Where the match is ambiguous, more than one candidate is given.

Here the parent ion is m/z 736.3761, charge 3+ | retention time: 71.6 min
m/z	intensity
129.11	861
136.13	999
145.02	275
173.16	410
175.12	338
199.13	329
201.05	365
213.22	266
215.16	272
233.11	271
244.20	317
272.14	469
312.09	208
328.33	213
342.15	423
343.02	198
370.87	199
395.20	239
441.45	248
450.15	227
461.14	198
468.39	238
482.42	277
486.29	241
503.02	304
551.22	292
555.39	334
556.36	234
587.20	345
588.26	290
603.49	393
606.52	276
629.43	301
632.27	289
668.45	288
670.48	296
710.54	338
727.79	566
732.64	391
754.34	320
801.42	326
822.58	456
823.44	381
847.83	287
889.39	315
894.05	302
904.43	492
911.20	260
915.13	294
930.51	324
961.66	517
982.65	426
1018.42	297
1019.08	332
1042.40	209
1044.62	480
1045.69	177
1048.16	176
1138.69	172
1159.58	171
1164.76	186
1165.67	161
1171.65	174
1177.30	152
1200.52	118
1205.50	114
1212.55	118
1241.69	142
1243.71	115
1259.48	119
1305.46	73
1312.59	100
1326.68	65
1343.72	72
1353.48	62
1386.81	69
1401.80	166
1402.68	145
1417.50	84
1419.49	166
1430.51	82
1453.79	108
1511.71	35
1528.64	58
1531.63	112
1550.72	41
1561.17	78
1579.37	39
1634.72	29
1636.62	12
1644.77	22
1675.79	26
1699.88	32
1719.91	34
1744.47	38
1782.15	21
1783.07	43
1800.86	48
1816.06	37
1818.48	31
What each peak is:
y_1	175.12
y_2	272.14
y_5	587.20
y_7	801.42
y_10	1171.65
y_12	1401.80
y_14(2+)	822.58
y_16(2+)	961.66
b_2	173.16
b_13(2+)	754.34
a_2	145.02
y_3(2+) or b_4(2+)	201.05
b_8(2+) or y_12(3+)	468.39
y_15(2+) or b_16(2+)	904.43
y_17(2+) or b_9-18	1018.42
imm. Y	136.13
y_12+i	1402.68
Top hit: ATLDYLEETELKTIGEEPR (99%)
PTMs: none; Theoretical neutral mass: 2206.1005 Da; Mass error: +2.7 ppm; Matched intensity: 27%; Cleavages seen: 10 of 18; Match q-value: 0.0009; Observed mass: 2206.106 Da; Stretches of unproven order: A1-T2, D4-Y5, L6-E7, E8-T9, E10-K12, G15-E17

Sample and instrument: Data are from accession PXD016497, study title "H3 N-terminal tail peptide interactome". Sample: Xenopus laevis. The sample: material: egg extract; extract: biotinylated H3.3 N-terminal tail peptide pull-down, streptavidin beads. Protease used: trypsin. Data were collected with HCD fragmentation on Orbitrap Fusion. MS2 resolution: low (0.5 m/z tolerance).